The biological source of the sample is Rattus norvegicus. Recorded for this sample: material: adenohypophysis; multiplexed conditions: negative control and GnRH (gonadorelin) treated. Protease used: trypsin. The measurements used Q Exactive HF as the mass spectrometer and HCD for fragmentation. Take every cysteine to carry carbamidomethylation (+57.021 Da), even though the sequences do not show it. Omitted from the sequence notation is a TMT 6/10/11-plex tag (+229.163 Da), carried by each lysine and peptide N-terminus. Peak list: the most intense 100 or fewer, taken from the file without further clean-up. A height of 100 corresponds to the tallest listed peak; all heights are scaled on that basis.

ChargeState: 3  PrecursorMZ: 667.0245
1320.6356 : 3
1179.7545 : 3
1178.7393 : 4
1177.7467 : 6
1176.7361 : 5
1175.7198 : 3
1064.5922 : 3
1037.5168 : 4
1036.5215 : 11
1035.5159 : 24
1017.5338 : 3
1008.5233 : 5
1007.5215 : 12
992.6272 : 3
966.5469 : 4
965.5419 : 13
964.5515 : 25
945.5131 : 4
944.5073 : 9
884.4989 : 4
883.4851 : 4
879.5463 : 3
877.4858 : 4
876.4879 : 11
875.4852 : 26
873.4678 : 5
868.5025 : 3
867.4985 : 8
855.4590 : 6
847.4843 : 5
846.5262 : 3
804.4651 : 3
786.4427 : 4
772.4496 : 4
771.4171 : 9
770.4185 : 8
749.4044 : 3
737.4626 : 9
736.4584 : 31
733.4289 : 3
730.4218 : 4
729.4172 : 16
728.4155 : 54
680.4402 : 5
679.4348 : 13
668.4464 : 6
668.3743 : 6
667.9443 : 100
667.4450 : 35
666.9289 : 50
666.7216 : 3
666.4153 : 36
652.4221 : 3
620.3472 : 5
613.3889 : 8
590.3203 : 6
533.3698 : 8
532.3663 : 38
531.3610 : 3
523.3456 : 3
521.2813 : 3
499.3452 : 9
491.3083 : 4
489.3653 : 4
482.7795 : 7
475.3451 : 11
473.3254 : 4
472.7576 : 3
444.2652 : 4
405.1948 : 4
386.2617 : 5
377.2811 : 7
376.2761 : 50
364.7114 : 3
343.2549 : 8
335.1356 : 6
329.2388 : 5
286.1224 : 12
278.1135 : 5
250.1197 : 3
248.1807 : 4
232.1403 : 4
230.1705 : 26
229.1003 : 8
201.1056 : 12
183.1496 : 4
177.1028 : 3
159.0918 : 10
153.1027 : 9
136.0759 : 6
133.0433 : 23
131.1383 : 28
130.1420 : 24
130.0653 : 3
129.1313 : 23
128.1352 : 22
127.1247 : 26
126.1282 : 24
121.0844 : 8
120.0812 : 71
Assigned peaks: 376.28 is y(1) +K; 475.35 is y(2) +V; 532.37 is y(3) +G; 679.43 is y(4) +F; 736.46 is y(5) +G; 867.50 is y(6) +M; 964.55 is y(7) +P; 482.78 is y(7)²⁺; 329.24 is b(1) +V; 386.26 is b(2) +G; 499.35 is b(3) +I; 613.39 is b(4) +N; 728.42 is b(5) +D; 875.49 is b(6) +F; 1035.52 is b(7) +C; 1320.64 is b(10) +PMG; 847.48 is a(6); 1007.52 is a(7); 201.11 is PM-CO internal; 229.10 is PM internal; 286.12 is PMG internal; 120.08 is immonium F; 133.04 is immonium C(cam); 230.17 is cleaved tag; 126.13 is tag reporter; 127.12 is tag reporter; 128.14 is tag reporter; 129.13 is tag reporter; 130.14 is tag reporter; 131.14 is tag reporter; 121.08 is immonium F 13C; 377.28 is y(1) 13C; 533.37 is y(3) 13C; 680.44 is y(4) 13C; 729.42 is b(5) 13C; 730.42 is b(5) 13C2; 737.46 is y(5) 13C; 868.50 is y(6) 13C; 876.49 is b(6) 13C; 877.49 is b(6) 13C2; 1008.52 is a(7) 13C; 1036.52 is b(7) 13C; 1037.52 is b(7) 13C2
Possible identities: {"VGINDFCPMGFGVK": "99%"}
Modified residues: only the fixed ones
Formula: C85[13C]8H145N19[15N]2O23S2
Monoisotopic mass: 1998.0473 Da
Residues whose order the peaks leave open: none